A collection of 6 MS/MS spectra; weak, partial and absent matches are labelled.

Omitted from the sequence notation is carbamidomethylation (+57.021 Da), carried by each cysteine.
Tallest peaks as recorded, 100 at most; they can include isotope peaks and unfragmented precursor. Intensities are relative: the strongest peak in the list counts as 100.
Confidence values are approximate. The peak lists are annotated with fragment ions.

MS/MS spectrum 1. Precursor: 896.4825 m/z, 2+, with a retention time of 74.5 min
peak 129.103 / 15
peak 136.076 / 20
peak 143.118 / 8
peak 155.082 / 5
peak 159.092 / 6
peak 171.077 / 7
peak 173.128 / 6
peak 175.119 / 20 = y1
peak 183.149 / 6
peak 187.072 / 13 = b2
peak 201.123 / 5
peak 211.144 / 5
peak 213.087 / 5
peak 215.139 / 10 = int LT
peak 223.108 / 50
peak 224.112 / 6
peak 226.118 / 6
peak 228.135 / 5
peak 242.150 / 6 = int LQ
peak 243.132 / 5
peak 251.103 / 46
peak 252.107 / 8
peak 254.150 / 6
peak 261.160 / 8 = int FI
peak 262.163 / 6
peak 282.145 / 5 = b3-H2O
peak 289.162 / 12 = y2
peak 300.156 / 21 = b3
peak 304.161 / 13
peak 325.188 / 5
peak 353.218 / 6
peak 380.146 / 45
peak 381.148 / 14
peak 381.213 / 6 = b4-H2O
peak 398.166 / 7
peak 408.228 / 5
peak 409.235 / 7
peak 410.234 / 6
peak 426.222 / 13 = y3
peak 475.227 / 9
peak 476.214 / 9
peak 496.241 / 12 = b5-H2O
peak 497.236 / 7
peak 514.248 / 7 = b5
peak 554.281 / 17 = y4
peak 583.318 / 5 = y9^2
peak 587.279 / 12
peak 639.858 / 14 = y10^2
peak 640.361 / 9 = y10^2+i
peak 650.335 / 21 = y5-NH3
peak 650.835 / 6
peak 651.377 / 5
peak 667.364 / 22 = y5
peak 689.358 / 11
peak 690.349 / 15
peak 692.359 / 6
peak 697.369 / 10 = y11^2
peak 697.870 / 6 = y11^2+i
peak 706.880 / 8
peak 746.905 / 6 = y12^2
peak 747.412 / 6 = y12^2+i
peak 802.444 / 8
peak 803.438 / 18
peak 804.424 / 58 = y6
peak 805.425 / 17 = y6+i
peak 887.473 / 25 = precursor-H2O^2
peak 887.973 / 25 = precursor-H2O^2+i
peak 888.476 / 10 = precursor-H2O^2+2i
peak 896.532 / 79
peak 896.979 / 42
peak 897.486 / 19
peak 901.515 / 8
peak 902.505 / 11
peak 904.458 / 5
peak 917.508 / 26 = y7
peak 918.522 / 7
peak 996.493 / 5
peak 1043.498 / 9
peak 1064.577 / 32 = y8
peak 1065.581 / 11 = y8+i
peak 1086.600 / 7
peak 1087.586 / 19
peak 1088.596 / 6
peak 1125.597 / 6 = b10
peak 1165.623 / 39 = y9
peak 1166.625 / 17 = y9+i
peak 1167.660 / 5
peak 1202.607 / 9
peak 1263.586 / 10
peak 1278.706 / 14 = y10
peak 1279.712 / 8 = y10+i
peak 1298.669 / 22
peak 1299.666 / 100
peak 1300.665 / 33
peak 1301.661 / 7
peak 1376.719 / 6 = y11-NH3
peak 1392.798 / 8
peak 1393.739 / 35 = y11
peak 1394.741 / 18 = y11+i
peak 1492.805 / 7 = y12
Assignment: EGLVN[Deamidated]LTFIHLQHNR (secure, 99%)
Theoretical neutral mass: 1790.9428 Da

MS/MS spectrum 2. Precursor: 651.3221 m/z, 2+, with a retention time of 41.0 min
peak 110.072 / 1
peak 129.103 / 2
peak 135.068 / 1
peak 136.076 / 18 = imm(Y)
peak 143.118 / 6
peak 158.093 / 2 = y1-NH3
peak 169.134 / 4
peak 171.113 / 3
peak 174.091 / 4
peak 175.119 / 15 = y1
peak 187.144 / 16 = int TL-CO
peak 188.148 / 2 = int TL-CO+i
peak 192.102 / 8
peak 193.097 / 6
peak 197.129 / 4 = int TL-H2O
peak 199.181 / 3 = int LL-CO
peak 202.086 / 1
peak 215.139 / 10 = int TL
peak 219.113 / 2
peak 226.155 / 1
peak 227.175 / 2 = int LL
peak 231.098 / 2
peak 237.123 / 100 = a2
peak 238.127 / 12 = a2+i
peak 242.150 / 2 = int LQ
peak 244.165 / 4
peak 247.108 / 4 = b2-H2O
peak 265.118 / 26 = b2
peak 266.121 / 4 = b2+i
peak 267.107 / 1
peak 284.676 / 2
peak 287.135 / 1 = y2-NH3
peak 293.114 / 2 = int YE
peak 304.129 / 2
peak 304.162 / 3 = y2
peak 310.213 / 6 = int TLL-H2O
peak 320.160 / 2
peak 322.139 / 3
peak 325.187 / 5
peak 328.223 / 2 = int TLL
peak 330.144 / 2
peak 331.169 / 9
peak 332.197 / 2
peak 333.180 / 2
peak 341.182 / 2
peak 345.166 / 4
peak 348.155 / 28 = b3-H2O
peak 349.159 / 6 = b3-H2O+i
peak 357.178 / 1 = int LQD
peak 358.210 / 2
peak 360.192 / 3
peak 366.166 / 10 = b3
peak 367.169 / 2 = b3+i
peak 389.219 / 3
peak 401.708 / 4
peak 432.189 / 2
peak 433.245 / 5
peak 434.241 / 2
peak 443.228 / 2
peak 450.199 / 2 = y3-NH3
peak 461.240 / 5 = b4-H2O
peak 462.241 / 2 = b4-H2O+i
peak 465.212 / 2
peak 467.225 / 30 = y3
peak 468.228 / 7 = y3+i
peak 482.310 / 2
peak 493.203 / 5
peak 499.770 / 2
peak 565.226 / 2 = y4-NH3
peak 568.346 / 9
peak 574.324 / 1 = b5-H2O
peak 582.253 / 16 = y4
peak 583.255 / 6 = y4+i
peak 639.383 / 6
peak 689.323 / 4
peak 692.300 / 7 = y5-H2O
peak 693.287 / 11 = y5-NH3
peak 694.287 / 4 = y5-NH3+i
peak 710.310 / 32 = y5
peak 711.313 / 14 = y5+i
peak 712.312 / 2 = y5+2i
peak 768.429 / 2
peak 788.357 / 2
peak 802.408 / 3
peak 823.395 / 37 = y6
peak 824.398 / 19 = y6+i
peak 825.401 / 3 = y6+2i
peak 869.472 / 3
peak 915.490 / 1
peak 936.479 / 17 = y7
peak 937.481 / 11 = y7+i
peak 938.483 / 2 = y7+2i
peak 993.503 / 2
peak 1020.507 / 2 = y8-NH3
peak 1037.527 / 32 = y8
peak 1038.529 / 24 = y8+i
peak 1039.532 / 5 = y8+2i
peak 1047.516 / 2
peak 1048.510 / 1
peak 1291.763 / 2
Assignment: TYTLLQDYER (secure, 99%)
Theoretical neutral mass: 1300.6299 Da

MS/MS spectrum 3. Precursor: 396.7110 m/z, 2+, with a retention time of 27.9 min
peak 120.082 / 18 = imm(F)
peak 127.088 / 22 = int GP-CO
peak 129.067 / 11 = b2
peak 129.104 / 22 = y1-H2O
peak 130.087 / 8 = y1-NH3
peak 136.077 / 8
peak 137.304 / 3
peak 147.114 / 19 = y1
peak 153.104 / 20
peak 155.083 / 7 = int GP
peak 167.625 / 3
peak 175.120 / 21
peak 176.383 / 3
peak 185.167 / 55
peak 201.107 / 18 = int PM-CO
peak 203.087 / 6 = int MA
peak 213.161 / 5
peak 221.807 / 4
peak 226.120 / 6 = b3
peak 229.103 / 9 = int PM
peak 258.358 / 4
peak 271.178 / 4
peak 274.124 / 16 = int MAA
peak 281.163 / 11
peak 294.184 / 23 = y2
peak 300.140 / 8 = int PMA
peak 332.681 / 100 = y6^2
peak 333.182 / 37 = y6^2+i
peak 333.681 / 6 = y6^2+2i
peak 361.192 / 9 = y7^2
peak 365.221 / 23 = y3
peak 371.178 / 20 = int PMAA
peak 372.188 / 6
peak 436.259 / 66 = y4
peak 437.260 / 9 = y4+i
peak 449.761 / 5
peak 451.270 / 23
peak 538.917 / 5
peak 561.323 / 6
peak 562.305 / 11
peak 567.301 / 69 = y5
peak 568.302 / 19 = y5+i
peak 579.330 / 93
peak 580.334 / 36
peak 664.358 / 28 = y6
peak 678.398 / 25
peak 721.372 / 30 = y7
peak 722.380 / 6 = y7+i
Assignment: AGPMAAFK (secure, 99%)
Theoretical neutral mass: 791.4000 Da

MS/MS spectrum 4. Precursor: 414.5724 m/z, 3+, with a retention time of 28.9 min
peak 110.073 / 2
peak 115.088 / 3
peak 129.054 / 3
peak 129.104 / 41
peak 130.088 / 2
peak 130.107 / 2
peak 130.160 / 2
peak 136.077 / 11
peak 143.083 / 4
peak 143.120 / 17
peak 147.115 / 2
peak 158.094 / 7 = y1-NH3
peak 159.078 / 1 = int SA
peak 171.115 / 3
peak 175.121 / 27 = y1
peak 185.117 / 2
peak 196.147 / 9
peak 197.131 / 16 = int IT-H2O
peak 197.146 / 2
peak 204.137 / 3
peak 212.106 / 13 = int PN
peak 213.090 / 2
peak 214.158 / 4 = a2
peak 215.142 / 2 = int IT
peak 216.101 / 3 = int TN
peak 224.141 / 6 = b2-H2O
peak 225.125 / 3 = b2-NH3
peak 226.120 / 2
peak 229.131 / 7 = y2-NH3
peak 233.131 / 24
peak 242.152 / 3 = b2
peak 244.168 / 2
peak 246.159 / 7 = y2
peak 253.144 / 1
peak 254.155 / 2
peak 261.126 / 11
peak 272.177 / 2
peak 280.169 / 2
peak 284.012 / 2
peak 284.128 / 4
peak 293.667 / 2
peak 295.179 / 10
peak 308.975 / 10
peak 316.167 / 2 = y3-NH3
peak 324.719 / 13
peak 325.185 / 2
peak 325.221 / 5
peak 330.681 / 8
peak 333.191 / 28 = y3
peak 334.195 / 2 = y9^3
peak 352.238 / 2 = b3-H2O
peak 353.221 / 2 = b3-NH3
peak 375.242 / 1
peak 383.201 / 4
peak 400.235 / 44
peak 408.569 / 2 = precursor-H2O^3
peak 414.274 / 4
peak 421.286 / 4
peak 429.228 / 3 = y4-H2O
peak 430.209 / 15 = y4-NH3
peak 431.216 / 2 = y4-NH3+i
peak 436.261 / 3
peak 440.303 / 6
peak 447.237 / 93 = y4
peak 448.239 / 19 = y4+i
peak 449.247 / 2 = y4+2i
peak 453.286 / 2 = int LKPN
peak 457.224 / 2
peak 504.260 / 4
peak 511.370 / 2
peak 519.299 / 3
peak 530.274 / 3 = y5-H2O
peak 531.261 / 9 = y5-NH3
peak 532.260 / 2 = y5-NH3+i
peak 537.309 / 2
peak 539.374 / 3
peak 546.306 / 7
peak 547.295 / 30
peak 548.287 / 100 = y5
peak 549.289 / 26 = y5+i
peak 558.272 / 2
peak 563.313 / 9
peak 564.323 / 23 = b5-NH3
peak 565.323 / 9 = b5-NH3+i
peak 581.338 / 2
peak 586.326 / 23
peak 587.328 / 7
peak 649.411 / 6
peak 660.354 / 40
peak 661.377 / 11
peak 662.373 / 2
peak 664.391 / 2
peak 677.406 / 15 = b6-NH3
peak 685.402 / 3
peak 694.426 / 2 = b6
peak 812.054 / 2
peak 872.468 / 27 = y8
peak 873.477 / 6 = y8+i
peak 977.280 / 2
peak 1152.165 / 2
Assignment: QLKPNITNSAR (secure, 99%)
Theoretical neutral mass: 1240.6888 Da

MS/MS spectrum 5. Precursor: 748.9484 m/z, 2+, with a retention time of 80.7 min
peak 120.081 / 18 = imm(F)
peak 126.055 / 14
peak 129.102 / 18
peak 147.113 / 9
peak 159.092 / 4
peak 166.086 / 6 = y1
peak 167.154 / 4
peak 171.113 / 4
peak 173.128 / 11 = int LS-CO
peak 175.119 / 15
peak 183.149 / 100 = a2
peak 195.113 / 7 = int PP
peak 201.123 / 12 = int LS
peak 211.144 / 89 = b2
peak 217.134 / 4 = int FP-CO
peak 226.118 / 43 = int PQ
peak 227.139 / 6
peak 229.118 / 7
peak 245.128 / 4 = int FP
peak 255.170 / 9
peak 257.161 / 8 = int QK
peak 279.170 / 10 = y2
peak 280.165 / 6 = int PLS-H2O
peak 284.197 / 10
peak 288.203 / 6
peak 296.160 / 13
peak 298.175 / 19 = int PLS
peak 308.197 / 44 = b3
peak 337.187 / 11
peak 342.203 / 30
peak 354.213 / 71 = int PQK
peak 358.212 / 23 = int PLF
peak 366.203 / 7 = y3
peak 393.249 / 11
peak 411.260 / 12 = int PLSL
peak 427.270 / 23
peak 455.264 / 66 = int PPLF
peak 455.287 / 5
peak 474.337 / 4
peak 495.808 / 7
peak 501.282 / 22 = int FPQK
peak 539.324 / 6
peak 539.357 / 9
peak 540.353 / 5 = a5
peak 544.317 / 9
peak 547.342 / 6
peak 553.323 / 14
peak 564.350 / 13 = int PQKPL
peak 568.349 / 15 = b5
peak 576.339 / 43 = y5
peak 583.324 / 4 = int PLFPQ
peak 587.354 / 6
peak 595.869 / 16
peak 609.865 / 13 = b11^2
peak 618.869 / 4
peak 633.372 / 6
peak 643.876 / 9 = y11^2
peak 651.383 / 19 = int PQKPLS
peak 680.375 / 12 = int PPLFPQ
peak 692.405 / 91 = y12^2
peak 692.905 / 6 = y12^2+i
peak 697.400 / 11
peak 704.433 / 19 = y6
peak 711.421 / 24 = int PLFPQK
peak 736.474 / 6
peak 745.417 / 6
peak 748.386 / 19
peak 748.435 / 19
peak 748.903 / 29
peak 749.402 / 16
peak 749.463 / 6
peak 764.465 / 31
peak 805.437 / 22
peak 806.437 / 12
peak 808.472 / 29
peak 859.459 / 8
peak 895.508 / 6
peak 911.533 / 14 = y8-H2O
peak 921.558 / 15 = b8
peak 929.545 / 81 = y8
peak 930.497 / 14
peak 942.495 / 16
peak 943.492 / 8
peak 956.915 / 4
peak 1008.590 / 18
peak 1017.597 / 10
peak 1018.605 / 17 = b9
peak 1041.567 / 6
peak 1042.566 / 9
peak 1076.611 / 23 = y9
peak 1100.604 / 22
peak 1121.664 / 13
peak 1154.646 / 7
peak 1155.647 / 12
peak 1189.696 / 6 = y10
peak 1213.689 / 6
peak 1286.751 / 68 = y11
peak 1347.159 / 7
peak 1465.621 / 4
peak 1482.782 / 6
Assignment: IPPLFPQKPLSLF (secure, 99%)
Theoretical neutral mass: 1495.8803 Da

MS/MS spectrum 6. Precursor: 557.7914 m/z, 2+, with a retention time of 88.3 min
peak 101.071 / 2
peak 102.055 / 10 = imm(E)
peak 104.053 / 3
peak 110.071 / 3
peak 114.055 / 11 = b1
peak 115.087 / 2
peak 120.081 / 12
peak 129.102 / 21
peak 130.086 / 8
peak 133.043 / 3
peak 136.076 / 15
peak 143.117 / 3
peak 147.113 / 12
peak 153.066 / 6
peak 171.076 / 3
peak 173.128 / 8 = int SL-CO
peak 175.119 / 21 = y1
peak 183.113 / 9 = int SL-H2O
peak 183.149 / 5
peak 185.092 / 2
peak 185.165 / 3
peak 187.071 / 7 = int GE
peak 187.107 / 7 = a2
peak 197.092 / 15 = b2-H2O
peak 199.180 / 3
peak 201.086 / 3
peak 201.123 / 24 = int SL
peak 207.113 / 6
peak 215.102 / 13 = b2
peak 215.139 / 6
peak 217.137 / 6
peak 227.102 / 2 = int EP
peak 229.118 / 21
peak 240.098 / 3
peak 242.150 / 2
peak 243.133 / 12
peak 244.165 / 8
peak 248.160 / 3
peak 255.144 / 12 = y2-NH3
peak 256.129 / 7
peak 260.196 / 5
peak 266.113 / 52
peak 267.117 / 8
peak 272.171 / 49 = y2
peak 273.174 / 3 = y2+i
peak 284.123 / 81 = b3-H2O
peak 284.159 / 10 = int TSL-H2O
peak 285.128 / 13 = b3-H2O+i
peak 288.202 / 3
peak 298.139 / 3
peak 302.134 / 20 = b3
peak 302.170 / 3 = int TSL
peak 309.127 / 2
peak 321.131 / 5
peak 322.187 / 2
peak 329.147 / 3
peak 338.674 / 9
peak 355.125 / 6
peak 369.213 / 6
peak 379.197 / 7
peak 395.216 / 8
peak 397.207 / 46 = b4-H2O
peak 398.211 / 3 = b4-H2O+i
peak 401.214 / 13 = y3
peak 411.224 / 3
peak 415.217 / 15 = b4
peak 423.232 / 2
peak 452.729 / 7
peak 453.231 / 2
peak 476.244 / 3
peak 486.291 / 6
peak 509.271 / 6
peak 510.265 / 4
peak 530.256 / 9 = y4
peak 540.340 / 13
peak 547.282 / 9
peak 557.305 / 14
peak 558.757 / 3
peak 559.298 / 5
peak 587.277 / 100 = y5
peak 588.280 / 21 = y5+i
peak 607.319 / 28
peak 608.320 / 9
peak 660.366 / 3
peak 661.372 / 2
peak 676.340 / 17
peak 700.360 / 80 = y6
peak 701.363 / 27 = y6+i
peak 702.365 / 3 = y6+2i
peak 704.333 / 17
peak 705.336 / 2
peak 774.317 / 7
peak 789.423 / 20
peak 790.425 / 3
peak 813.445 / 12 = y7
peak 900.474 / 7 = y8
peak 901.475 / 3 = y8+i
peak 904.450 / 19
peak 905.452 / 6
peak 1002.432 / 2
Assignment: [Acetyl]-ATSLLGEEPR (favoured, 65%); alternatively [Acetyl]-ATSILGEEPR (outside chance, 30%)

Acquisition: The sample was sourced from Homo sapiens. The experiment used HCD for fragmentation.